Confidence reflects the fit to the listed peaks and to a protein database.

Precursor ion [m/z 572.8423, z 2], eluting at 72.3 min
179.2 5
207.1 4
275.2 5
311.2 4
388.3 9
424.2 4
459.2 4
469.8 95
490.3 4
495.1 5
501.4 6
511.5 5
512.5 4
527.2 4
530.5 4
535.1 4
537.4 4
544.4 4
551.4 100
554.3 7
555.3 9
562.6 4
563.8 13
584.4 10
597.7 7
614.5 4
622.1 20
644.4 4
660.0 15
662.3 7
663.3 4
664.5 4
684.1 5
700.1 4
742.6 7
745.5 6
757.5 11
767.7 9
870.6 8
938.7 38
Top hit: (carb)-YPVQLLIAGK (good)
Mods: carbamylation on the N-terminus
Chemical formula: C54H89N13O14
Monoisotopic mass: 1143.6652 Da
Precursor error: +4.2 ppm
Explained intensity: 45%
Bonds covered: 6 of 9
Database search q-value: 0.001
Source protein: Alpha-glucan phosphorylase (BAE27_13410, A0A1E7YJX5)
Species: Acidithiobacillus caldus
Order not fixed by the main ion series: P2-V3, A8-K10
Labelled peaks:
- y3 +AGK, 275.2
- y4 +I, 388.3
- y5 +L, 501.4
- y6 +L, 614.5
- y7 +Q, 742.6
- y9 +PV, 938.7
- y9++, 469.8
- b1 +(carb)-Y, 207.1
- b5, 644.4
- b6 +L, 757.5
- b7 +I, 870.6
- a1, 179.2
- parent-H2O++, 563.8

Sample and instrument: The sample comes from Acidithiobacillus caldus. Acetone-precipitated proteins dissolved in urea/thiourea, reduced with DTT, alkylated with iodoacetamide, digested with LysC then trypsin, desalted on STAGE tips; nano-LC with a 180 min gradient, Orbitrap MS/MS, positive mode, data-dependent acquisition. Conditions of this sample: strain: DSM 8584; genome: GCF_000175575.2; setting: axenic continuous culture, 38 °C; medium: Mackintosh basal salt medium with 5 mM potassium tetrathionate, pH 2.0. Proteins were subjected to digestion with trypsin. Data were collected with CID fragmentation on LTQ Orbitrap Elite. Fragment tolerance: 0.5 m/z.